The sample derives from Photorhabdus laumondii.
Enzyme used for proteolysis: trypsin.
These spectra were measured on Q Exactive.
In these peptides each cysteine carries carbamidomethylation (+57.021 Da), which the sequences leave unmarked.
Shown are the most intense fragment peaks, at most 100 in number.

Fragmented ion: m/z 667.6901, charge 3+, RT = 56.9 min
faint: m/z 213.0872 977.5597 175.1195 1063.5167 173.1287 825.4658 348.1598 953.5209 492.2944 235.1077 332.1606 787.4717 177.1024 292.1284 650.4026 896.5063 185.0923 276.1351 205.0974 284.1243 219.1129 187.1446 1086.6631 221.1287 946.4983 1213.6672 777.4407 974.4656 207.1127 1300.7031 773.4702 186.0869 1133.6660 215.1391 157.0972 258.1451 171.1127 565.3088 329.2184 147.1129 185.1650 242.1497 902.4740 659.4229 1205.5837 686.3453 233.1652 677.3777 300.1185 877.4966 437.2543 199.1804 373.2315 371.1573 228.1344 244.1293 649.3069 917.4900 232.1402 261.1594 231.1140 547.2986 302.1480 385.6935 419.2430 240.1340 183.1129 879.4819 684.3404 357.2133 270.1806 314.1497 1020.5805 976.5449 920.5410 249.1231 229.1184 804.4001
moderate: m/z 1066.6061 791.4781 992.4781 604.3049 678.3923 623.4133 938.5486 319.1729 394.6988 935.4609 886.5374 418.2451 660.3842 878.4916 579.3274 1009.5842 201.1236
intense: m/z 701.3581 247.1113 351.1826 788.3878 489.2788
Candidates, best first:
1. IGAIHSVIFAGFSPDAVSGR: 0.99
Elemental formula: C91H141N25O26
Calculated mass: 2000.0480 Da
Share of listed intensity explained: 69%
Organism: Photorhabdus laumondii
Order not shown by the fragments: I1-G2, I4-H5
Assignments: 175.12 y1 | 232.14 y2 | 319.17 y3 | 418.25 y4 | 489.28 y5 | 604.30 y6 | 701.36 y7 | 351.18 y7²⁺ | 788.39 y8 | 394.70 y8²⁺ | 935.46 y9 | 992.48 y10 | 1063.52 y11 | 171.11 b2 | 242.15 b3 | 492.29 b5 | 579.33 b6 | 678.39 b7 | 791.48 b8 | 938.55 b9 | 1009.58 b10 | 1066.61 b11 | 1213.67 b12 | 1300.70 b13 | 302.15 y3-NH3 | 385.69 y8-H2O²⁺ | 974.47 y10-H2O | 660.38 b7-H2O | 773.47 b8-H2O | 920.54 b9-H2O | 650.40 a7 | 157.10 internal SP-CO | 177.10 internal GF-CO | 185.09 internal SP | 205.10 internal GF | 207.11 internal FS-CO | 213.09 internal PD | 219.11 internal FA | 233.17 internal IF-CO | 235.11 internal FS | 240.13 internal AVS-H2O | 244.13 internal VSG | 258.15 internal AVS | 261.16 internal IF | 276.14 internal FAG | 284.12 internal PDA | 292.13 internal GFS | 300.12 internal SPD | 314.15 internal FSP-H2O | 332.16 internal FSP | 371.16 internal SPDA | 437.25 internal IHSV | 419.24 y4 isotope